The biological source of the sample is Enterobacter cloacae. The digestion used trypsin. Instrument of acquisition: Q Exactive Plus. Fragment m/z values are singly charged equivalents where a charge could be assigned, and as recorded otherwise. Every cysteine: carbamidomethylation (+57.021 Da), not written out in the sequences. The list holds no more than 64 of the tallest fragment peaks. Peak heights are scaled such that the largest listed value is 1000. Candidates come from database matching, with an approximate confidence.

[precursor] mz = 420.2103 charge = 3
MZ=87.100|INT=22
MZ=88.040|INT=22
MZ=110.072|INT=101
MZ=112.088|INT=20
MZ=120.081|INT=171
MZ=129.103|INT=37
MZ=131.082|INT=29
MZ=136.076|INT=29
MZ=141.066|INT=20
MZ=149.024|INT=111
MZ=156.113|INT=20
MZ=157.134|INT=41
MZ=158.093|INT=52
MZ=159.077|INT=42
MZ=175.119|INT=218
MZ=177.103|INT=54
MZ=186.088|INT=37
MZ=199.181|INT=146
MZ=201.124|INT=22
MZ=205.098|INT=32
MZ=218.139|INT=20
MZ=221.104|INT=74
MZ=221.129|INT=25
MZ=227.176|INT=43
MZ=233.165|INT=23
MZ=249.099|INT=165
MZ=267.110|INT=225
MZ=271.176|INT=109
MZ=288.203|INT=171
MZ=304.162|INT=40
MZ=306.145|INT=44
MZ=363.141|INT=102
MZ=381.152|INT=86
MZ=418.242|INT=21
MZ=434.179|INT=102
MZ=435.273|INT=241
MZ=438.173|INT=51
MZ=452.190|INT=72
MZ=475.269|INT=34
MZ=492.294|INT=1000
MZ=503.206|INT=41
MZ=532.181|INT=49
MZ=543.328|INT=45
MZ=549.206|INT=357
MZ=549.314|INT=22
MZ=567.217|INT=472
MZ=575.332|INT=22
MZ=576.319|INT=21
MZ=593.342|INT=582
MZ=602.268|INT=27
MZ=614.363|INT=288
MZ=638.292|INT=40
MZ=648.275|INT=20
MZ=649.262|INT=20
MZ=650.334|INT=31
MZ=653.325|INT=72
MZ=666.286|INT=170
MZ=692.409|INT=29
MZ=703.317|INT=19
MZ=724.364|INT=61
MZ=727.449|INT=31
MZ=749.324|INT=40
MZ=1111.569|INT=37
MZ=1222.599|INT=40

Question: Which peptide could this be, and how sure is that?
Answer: EHNADVTGFIR
Probability correct: 99%

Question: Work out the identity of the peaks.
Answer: {"175.119": "y1", "288.203": "y2", "435.273": "y3", "218.139": "y3++", "492.294": "y4", "593.342": "y5", "692.409": "y6", "267.110": "b2", "381.152": "b3", "452.190": "b4", "567.217": "b5", "666.286": "b6", "158.093": "y1-NH3", "271.176": "y2-NH3", "418.242": "y3-NH3", "475.269": "y4-NH3", "575.332": "y5-H2O", "576.319": "y5-NH3", "1111.569": "y10-H2O", "249.099": "b2-H2O", "363.141": "b3-H2O", "434.179": "b4-H2O", "549.206": "b5-H2O", "648.275": "b6-H2O", "649.262": "b6-NH3", "749.324": "b7-H2O", "638.292": "a6", "131.082": "TG-CO internal", "141.066": "TG-H2O internal", "159.077": "TG internal", "177.103": "GF-CO internal", "186.088": "NA internal", "201.124": "VT internal", "205.098": "GF internal", "306.145": "TGF internal", "438.173": "HNAD internal", "88.040": "Imm-D", "110.072": "Imm-H", "112.088": "Imm-R-NH3", "120.081": "Imm-F"}

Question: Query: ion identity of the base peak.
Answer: The signal at m/z 492.294 is annotated y4: the last 4 residues (GFIR), charge 1+.

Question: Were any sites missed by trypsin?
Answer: It has none.